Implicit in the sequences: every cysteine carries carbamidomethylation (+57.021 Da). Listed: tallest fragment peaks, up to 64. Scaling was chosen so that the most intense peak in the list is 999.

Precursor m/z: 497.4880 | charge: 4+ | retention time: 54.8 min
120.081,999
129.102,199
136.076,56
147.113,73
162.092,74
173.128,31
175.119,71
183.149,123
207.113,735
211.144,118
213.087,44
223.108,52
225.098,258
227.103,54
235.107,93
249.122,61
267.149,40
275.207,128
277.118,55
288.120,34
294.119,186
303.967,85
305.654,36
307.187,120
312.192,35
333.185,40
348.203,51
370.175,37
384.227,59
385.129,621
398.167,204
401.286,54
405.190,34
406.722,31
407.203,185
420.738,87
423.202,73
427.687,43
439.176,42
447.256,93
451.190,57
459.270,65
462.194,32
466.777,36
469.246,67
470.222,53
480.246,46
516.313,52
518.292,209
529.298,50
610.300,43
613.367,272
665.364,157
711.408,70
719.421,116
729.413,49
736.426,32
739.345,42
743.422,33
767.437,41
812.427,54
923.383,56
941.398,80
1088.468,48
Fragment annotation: imm F (120.081), y1-H2O (129.102), y1 (147.113), a2 (207.113), b2 (235.107), y2 (275.207), y6(2+) (333.185), internal-PLH (348.203), y7(2+) (406.722), internal-FFAG (423.202), y4 (447.256), y5 (518.292), internal-PLHFD (610.300), y6 (665.364), internal-PLHFDE (739.345), y7 (812.427), b9 (1088.468)
Likeliest peptide: SFPLHFDEN(deam)SFFAGDKK
Match probability: 85%
Modified residues: deamidation on N9 | Formula: C93H127N21O28 | Precursor error: +3.5 ppm | Protein: ERO1-like protein alpha (ERO1A, Q96HE7) | Protein positions: 353-369 | Organism: Homo sapiens | Residues whose order the peaks leave open: S1-F2, P3-N9, G14-D15

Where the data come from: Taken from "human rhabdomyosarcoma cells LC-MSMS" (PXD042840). The sample was sourced from Homo sapiens. Sample conditions: run type: blank. Proteins were cut into peptides with trypsin. Acquired on Q Exactive HF with HCD.